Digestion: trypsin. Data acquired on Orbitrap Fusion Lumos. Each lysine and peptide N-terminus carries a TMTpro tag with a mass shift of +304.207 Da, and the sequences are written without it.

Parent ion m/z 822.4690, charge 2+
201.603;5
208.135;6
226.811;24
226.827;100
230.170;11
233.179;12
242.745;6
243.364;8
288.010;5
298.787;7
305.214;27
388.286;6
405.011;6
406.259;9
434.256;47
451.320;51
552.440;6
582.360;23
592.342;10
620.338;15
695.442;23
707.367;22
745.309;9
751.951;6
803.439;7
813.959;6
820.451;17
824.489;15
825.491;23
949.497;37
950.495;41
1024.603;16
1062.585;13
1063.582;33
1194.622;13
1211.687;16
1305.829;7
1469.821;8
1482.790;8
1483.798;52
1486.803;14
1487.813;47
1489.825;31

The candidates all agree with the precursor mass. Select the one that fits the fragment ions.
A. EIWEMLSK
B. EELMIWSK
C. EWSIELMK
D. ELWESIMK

It is C, EWSIELMK.

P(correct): 99%
Peak annotations: 305.214 intact tag; 406.259 a1; 434.256 b1; 451.320 y1; 582.360 y2; 592.342 a2; 620.338 b2; 695.442 y3; 707.367 b3; 813.959 precursor-NH3++; 820.451 b4; 824.489 y4; 949.497 b5; 950.495 b5 isotope; 1024.603 y6; 1062.585 b6